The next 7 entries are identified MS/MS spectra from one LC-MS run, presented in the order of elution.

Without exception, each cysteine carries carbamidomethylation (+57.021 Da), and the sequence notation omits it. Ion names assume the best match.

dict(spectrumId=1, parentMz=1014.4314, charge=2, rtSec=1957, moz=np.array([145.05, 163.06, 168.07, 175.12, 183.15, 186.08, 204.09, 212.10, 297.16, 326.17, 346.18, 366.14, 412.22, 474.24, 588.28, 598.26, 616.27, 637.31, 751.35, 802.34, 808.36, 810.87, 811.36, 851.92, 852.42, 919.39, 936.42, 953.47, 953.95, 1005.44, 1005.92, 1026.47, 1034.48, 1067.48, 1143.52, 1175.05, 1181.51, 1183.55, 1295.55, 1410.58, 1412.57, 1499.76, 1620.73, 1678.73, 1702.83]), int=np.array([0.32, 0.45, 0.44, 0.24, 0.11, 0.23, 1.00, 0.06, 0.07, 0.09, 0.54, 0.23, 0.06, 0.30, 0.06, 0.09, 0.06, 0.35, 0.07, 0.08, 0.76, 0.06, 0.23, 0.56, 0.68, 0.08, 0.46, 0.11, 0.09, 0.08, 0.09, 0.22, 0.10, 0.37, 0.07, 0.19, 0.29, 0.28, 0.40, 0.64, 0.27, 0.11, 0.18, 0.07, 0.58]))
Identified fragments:
y(1): 175.12
internal-GGP: 212.10
internal-PID: 326.17
y(3): 346.18
y(4): 474.24
a(7): 588.28
b(7)-18: 598.26
b(7): 616.27
y(5): 637.31
y(6): 751.35
y(14)-17^2: 802.34
y(7): 808.36
y(14)^2: 810.87
y(8)-17: 919.39
y(8): 936.42
y(9): 1067.48
y(10): 1181.51
y(11): 1295.55
y(12): 1410.58
y(14): 1620.73
Peptide: GM(ox)SGGPIDNNMQGNYQGNR picked at isotope +2 [99%]
Calculated mass: 2024.8429 Da | Measured neutral mass: 2026.848 Da (M+2 peak)

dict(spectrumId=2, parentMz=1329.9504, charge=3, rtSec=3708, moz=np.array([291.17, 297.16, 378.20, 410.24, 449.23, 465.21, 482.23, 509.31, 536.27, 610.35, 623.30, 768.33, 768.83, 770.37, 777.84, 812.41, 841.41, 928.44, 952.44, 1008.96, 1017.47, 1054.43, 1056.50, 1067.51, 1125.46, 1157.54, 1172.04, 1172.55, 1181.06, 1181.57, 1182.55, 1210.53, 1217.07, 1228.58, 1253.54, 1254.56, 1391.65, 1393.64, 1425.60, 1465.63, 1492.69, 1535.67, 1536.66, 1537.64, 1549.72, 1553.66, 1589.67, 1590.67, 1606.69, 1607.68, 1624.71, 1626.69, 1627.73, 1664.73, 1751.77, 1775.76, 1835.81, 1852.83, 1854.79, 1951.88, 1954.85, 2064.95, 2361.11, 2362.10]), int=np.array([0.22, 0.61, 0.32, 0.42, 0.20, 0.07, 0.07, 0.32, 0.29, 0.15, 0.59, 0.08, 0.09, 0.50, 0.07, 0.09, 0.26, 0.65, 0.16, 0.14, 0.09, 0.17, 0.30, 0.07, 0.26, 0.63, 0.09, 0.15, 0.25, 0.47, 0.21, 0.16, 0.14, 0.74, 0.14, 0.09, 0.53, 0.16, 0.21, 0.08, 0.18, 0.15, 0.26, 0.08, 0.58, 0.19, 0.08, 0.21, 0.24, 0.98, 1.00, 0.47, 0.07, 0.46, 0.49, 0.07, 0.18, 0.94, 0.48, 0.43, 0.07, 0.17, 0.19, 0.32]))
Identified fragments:
y(3): 291.17
internal-PAQ: 297.16
y(4): 378.20
internal-PAQL: 410.24
y(5): 449.23
b(5)-18: 482.23
internal-PAQLV: 509.31
y(6): 536.27
internal-PAQLVT: 610.35
y(7): 623.30
b(15)-18^2: 768.33
b(15)-17^2: 768.83
y(8): 770.37
y(9): 841.41
y(10): 928.44
b(9): 952.44
b(20)-17^2: 1008.96
b(20)^2: 1017.47
y(11): 1056.50
y(12): 1157.54
y(24)-18^2: 1172.04
y(24)-17^2: 1172.55
y(24)^2: 1181.06
y(24)^2 isotope: 1181.57
b(11): 1210.53
y(13): 1228.58
y(14): 1391.65
y(15): 1492.69
b(15)-18: 1535.67
b(15)-17: 1536.66
y(16): 1549.72
b(15): 1553.66
b(16)-18: 1606.69
b(16)-17: 1607.68
b(16): 1624.71
y(17): 1664.73
y(18): 1751.77
b(18)-17: 1775.76
y(19)-17: 1835.81
y(19): 1852.83
y(20): 1951.88
y(21): 2064.95
y(24): 2361.11
y(24) isotope: 2362.10
Peptide: QAGDKPPEEEEGSQAAPAQLVTSDGTYATQSAFSSASSGK picked at isotope +3 [98%]
Calculated mass: 3983.8145 Da | Protein's organism: Nasonia vitripennis | Measured neutral mass: 3986.829 Da (M+3 peak)

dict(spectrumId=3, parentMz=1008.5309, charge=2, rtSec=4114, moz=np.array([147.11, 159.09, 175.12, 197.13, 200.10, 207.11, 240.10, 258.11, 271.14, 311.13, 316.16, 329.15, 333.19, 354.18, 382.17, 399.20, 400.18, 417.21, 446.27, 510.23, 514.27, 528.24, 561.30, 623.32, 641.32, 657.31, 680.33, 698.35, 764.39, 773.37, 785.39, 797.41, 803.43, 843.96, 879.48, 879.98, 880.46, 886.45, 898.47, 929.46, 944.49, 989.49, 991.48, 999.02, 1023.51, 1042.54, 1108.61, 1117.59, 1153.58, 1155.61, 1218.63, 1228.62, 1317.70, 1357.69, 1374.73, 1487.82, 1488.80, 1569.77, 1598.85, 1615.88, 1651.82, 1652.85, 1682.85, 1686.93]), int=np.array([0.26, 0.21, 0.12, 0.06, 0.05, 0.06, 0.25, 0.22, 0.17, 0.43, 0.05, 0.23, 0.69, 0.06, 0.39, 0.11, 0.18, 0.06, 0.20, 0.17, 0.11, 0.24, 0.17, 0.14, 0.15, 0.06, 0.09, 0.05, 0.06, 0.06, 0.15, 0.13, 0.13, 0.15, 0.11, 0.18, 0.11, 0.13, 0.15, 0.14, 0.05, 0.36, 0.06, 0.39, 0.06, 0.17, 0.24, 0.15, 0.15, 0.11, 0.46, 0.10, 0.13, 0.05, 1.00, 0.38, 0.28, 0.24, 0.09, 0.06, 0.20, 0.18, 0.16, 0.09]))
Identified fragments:
y(1): 147.11
W immonium: 159.09
internal-QA: 200.10
b(2)-18: 240.10
b(2): 258.11
internal-QAA: 271.14
b(3)-18: 311.13
y(2)-17: 316.16
b(3): 329.15
y(2): 333.19
b(4)-18: 382.17
internal-QAAQ: 399.20
b(4): 400.18
y(3): 446.27
b(5)-18: 510.23
b(5): 528.24
y(4): 561.30
b(6)-18: 623.32
b(6): 641.32
b(7)-18: 680.33
b(7): 698.35
b(15)^2: 785.39
b(8): 797.41
y(6): 803.43
y(15)^2: 843.96
y(16)^2: 879.48
y(16)^2 isotope: 879.98
b(9)-18: 880.46
b(9): 898.47
y(8): 989.49
parent-18^2: 999.02
y(9): 1117.59
y(10): 1218.63
y(11): 1317.70
y(12)-17: 1357.69
y(12): 1374.73
y(13): 1487.82
b(15): 1569.77
y(14)-17: 1598.85
y(14): 1615.88
b(16): 1682.85
y(15): 1686.93
Peptide: EQAAQIGVTKGELEDIWK picked at isotope +1 [99%]
Calculated mass: 2014.0371 Da | Protein's organism: Nasonia vitripennis | Measured neutral mass: 2015.047 Da (M+1 peak)

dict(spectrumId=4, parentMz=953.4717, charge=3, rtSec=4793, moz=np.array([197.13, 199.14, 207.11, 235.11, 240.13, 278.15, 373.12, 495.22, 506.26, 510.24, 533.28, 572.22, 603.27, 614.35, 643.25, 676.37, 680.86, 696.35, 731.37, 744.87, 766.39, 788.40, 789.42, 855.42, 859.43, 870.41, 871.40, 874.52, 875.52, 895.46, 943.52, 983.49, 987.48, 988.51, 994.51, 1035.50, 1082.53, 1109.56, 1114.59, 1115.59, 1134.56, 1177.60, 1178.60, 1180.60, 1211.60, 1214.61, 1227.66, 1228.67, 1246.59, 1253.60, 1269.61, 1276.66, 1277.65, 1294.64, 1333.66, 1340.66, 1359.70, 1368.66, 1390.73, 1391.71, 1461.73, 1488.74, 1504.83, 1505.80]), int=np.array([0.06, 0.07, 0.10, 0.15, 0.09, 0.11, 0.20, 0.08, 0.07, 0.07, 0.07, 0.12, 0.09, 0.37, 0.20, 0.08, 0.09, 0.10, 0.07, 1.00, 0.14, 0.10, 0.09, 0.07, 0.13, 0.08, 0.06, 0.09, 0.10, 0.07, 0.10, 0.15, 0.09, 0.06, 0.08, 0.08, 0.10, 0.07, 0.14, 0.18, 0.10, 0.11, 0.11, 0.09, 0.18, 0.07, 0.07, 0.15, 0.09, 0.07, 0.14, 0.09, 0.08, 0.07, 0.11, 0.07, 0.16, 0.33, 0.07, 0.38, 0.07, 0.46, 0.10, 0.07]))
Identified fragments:
internal-VP: 197.13
a(2): 207.11
b(2): 235.11
y(2): 278.15
internal-PPNAD: 495.22
y(4): 506.26
b(5): 510.24
y(12)^2: 696.35
y(13)^2: 744.87
b(8): 766.39
y(7): 895.46
y(8): 994.51
y(9): 1109.56
y(10): 1180.60
b(12): 1269.61
y(11): 1294.64
a(13): 1340.66
b(13): 1368.66
y(12): 1391.71
y(13): 1488.74
Peptide: YAFGAAGKPEYNVPPNADVEFIVEMK picked at isotope +2 [99%]
Calculated mass: 2855.3840 Da | Measured neutral mass: 2857.393 Da (M+2 peak)

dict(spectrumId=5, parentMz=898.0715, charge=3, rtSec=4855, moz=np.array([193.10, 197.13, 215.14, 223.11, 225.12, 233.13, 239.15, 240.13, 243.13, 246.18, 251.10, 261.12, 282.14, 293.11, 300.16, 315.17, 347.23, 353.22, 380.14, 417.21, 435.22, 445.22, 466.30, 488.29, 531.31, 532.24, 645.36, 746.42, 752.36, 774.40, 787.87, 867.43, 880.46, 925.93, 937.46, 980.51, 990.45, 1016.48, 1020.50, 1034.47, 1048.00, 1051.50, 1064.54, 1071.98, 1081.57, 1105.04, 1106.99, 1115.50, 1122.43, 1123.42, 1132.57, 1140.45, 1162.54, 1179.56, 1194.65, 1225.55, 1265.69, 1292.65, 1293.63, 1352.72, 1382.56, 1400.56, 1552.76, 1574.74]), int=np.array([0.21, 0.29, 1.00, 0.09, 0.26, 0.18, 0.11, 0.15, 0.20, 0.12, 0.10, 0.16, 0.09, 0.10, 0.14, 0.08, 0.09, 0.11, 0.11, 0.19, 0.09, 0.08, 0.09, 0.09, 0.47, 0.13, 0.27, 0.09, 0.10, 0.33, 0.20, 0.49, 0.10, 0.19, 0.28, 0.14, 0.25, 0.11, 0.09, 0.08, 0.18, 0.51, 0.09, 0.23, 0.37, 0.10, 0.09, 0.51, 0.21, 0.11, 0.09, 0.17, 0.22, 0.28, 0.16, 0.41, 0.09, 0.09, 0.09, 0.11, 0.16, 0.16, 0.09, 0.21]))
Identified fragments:
a(2): 215.14
internal-YS-28: 223.11
b(2)-18: 225.12
internal-PY-28: 233.13
b(2): 243.13
y(2): 246.18
internal-YS: 251.10
internal-PY: 261.12
b(3)-18: 282.14
internal-YE: 293.11
b(3): 300.16
y(3): 347.23
internal-SYE: 380.14
y(5): 531.31
b(5)-18: 532.24
y(6): 645.36
y(7): 774.40
y(15)^2: 925.93
y(8): 937.46
y(16)^2: 990.45
y(9)-17: 1034.47
y(9): 1051.50
y(17)^2: 1071.98
y(18)-17^2: 1106.99
y(18)^2: 1115.50
b(9)-18: 1122.43
b(9): 1140.45
y(10)-17: 1162.54
y(10): 1179.56
y(20)^2: 1225.55
y(11): 1292.65
b(11)-18: 1382.56
b(11): 1400.56
y(13): 1552.76
Peptide: EIGYSYEFEPYLQNYENPSTVK and a sodium ion in place of a proton (+21.982 Da), position not fixed by the fragments [90%]
Protein's organism: Nasonia vitripennis | Measured neutral mass: 2691.193 Da

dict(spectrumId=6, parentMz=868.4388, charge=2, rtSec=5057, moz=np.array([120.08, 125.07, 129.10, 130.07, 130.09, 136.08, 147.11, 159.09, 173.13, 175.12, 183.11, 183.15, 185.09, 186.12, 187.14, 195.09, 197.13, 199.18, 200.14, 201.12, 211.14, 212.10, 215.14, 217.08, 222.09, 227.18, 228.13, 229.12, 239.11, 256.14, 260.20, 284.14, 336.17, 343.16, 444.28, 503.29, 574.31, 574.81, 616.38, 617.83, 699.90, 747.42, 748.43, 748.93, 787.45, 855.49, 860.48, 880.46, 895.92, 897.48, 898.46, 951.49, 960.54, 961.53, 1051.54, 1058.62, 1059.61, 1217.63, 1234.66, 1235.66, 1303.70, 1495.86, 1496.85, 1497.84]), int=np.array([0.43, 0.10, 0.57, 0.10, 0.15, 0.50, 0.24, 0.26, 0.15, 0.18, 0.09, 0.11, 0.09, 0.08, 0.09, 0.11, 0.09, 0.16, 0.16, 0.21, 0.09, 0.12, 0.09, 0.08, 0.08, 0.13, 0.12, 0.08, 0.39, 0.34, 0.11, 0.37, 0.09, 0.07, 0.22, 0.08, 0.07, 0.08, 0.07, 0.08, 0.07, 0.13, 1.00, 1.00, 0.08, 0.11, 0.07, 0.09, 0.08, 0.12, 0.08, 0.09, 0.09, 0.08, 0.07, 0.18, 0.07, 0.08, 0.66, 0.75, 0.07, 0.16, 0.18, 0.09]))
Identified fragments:
Y immonium: 136.08
W immonium: 159.09
y(1): 175.12
b(2): 217.08
y(4): 503.29
y(5): 616.38
y(10)^2: 617.83
y(6): 747.42
y(6) isotope: 748.43
y(10)-17: 1217.63
y(10): 1234.66
y(10) isotope: 1235.66
Peptide: SEPWPNYLMIISQR picked at isotope +2 [85%]
Calculated mass: 1732.8607 Da | Measured neutral mass: 1734.863 Da (M+2 peak)

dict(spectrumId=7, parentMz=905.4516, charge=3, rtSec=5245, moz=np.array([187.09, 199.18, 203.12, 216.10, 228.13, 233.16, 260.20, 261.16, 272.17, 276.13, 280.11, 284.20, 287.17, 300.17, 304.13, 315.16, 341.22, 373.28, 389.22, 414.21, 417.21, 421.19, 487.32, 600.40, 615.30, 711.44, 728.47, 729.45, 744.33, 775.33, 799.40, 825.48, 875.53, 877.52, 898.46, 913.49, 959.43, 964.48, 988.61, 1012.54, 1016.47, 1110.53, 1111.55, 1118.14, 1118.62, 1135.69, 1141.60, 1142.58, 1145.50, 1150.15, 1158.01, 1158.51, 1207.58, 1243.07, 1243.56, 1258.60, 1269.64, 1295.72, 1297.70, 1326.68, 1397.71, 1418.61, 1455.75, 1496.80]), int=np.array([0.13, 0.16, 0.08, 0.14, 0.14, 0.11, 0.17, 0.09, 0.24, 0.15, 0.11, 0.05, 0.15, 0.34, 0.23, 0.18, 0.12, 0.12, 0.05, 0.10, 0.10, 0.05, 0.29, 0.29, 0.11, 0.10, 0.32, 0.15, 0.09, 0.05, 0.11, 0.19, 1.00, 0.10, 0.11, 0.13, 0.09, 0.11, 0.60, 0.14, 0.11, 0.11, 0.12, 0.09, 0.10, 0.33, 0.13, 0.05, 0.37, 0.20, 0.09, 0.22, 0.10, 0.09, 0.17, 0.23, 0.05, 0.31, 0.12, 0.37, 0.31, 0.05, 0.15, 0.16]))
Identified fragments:
internal-NT: 216.10
internal-IN: 228.13
internal-FL-28: 233.16
y(2): 260.20
internal-FL: 261.16
a(2): 272.17
internal-FQ: 276.13
b(2): 300.17
internal-INL: 341.22
y(3): 373.28
internal-LFQ: 389.22
b(3): 414.21
internal-CFL: 421.19
y(4): 487.32
y(5): 600.40
y(6)-17: 711.44
y(6): 728.47
y(7): 875.53
y(8): 988.61
b(8): 1016.47
y(9): 1135.69
b(9): 1145.50
y(19)^2: 1207.58
b(10): 1258.60
y(10): 1295.72
b(11): 1418.61
y(11): 1455.75
Peptide: LWNTEKEDELCCFLFQINLLK picked at isotope +1 [99%]
Calculated mass: 2712.3291 Da | Protein's organism: Nasonia vitripennis | Measured neutral mass: 2713.333 Da (M+1 peak)

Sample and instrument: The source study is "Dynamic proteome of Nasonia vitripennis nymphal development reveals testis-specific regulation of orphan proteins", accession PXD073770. The material is from Nasonia vitripennis. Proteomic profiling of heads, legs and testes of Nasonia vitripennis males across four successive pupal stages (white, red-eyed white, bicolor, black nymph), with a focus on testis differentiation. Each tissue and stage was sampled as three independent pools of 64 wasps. The protease used was trypsin. These spectra were measured on Q Exactive HF.